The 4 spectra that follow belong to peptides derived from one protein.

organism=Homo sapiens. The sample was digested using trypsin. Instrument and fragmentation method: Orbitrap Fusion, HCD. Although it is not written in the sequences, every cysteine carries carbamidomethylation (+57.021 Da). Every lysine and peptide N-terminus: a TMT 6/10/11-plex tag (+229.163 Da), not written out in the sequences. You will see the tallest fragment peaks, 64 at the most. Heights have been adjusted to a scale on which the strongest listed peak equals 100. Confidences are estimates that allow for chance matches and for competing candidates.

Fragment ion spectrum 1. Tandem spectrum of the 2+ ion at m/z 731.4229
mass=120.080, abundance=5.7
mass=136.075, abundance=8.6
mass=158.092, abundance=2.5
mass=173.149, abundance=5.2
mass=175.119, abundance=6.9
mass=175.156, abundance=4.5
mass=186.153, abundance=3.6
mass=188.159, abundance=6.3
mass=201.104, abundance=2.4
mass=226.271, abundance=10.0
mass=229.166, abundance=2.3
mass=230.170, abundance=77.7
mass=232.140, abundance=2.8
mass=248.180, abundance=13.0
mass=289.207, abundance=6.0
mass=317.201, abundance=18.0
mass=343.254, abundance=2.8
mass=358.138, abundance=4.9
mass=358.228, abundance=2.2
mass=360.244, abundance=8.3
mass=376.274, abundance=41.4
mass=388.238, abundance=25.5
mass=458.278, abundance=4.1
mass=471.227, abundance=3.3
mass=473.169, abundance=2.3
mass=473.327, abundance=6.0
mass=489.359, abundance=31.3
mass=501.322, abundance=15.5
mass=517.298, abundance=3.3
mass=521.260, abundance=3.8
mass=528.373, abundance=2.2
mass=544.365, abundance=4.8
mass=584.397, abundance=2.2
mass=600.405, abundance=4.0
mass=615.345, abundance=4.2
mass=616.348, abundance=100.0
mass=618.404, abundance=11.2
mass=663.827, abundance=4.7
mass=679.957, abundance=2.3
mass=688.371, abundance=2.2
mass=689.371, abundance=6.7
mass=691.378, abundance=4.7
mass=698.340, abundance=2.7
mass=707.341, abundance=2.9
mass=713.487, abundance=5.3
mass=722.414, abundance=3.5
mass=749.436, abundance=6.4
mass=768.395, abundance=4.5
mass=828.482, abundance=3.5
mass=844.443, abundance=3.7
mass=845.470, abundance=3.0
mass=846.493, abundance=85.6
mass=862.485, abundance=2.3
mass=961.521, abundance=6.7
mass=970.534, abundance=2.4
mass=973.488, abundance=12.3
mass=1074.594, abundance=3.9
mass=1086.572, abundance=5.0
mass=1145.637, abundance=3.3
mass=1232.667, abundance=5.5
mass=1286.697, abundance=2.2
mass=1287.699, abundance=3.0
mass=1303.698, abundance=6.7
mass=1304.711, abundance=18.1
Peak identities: y1 376.274, y2 489.359, y3 618.404, y4 749.436, y5 846.493, y6 961.521, y8 1145.637, b1 317.201, b2 388.238, b3 501.322, b4 616.348, b6 844.443, b7 973.488, b8 1086.572, y5-H2O 828.482, a1 289.207, a2 360.244, a3 473.327, precursor-H2O(2+) 722.414, internal PMEL 471.227, internal DPME 473.169, cleaved tag 230.170
Best hit: SALDPMELK (confident, 99%)

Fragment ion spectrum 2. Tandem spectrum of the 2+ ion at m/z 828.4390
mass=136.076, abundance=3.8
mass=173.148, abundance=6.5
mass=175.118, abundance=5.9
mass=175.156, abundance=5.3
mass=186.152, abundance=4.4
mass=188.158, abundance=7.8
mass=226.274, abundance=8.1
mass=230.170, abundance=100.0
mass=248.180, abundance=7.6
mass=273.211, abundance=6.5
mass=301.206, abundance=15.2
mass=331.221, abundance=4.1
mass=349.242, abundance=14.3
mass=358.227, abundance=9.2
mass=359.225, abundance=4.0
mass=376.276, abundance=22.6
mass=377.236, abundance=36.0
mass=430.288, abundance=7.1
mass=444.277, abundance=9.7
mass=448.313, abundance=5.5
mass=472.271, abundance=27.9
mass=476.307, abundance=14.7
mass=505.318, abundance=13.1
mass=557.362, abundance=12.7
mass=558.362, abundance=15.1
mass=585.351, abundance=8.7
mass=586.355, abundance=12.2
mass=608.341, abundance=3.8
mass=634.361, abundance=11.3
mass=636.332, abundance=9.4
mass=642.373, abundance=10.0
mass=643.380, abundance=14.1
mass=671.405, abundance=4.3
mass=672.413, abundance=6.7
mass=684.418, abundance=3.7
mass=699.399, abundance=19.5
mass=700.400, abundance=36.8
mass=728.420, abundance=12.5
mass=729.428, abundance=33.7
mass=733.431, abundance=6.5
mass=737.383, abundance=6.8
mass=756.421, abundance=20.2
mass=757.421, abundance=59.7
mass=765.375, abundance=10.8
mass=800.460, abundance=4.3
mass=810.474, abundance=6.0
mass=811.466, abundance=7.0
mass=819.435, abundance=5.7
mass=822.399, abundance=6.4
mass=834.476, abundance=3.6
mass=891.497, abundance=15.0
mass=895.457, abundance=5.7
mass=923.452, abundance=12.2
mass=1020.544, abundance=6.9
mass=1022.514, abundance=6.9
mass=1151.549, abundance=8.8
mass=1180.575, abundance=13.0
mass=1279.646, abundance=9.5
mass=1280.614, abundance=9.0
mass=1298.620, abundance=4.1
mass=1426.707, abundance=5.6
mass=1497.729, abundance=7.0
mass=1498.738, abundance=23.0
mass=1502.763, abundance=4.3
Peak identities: y1 376.276, y2 505.318, y3 634.361, y4 733.431, y5 834.476, y6 891.497, y7 1020.544, y8 1180.575, y9 1279.646, b1 377.236, b2 476.307, b3 636.332, b4 765.375, b5 822.399, b6 923.452, b7 1022.514, b8 1151.549, b9 1280.614, a1 349.242, a2 448.313, a3 608.341, a4 737.383, a6 895.457, precursor-H2O(2+) 819.435, cleaved tag 230.170
Best hit: FVCEGTVEEK (confident, 99%)

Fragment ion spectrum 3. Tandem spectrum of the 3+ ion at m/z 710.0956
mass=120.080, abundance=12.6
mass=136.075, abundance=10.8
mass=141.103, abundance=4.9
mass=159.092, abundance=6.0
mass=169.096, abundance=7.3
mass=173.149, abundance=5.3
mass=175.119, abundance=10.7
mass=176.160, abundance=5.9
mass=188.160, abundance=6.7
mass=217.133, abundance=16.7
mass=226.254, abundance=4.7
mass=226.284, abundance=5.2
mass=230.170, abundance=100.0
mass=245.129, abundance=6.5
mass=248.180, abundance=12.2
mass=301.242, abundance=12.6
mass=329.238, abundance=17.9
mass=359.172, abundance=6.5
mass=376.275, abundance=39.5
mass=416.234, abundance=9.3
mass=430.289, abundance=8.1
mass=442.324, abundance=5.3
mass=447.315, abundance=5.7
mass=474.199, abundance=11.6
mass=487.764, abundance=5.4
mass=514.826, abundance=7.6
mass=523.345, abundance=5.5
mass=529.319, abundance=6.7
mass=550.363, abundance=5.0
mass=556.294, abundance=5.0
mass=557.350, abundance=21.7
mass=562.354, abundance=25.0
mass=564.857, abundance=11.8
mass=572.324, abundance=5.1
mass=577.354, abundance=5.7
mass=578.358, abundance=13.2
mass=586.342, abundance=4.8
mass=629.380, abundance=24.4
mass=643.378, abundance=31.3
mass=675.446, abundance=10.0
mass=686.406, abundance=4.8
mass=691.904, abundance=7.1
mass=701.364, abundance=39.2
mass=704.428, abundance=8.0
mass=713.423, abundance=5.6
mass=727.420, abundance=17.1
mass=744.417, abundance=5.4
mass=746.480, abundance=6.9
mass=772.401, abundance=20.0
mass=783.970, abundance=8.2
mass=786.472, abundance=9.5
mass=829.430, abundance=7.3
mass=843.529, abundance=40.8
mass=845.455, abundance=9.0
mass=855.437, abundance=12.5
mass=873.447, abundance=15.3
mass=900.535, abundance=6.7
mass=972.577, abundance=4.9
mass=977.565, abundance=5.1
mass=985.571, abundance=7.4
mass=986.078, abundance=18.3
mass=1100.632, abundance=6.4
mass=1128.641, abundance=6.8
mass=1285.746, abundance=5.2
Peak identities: y1 376.275, y2 562.354, y3 675.446, y4 746.480, y5 843.529, y6 972.577, y7 1100.632, y9(2+) 786.472, y11(2+) 900.535, b1 329.238, b2 442.324, b3 557.350, b5(2+) 514.826, b7 1285.746, b7(2+) 643.378, b8(2+) 691.904, b9(2+) 727.420, b10(2+) 783.970, a1 301.242, precursor-NH3(3+) 704.428, immonium W 159.092, cleaved tag 230.170
Best hit: VLDKNQEPALWK (confident, 99%)

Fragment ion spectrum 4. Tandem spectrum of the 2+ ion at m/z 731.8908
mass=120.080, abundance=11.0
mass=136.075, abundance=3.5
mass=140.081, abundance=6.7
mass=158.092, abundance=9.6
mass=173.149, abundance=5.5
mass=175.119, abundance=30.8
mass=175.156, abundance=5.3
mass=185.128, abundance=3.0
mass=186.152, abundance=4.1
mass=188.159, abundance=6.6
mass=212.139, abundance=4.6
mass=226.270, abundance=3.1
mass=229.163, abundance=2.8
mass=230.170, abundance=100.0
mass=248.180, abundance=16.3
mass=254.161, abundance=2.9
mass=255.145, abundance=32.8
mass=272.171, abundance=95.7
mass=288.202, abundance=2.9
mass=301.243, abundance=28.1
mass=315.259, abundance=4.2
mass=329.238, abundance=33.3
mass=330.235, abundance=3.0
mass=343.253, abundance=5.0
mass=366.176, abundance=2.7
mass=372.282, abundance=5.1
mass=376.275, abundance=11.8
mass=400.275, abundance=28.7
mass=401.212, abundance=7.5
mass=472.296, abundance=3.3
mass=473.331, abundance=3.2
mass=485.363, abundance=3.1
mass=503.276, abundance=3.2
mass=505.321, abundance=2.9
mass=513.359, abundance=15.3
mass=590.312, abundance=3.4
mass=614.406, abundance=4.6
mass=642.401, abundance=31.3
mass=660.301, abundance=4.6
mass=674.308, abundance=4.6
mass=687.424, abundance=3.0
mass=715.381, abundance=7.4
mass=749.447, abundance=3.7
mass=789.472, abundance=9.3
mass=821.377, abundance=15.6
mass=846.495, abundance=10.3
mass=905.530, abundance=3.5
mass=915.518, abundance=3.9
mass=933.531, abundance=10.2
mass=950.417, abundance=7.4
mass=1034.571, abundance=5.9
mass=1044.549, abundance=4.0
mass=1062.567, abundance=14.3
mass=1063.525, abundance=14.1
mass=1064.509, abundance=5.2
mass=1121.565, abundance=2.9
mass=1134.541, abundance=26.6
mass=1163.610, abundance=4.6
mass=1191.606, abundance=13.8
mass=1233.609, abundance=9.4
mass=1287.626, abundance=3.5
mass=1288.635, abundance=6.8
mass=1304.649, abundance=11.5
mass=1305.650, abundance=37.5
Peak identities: y1 175.119, y2 272.171, y3 401.212, y6 674.308, y7 821.377, y8 950.417, y10 1134.541, b1 329.238, b2 400.275, b3 513.359, b4 642.401, b5 789.472, b6 846.495, b7 933.531, b8 1062.567, b9 1191.606, y1-NH3 158.092, y2-H2O 254.161, y2-NH3 255.145, b7-H2O 915.518, b8-H2O 1044.549, a1 301.243, a2 372.282, a3 485.363, a4 614.406, a7 905.530, a8 1034.571, a9 1163.610, internal AL 185.128, immonium F 120.080, cleaved tag 230.170
Best hit: VALEFGSEEPR (confident, 99%)

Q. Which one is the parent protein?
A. Transcription termination factor 2 (TTF2, Q9UNY4).

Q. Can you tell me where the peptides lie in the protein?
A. VLDKNQEPALWK (128-139), VALEFGSEEPR (891-901), SALDPMELK (935-943), FVCEGTVEEK (1116-1125).

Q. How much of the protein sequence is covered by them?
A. The peptides include 42 of the 1162 residues of the protein (4%).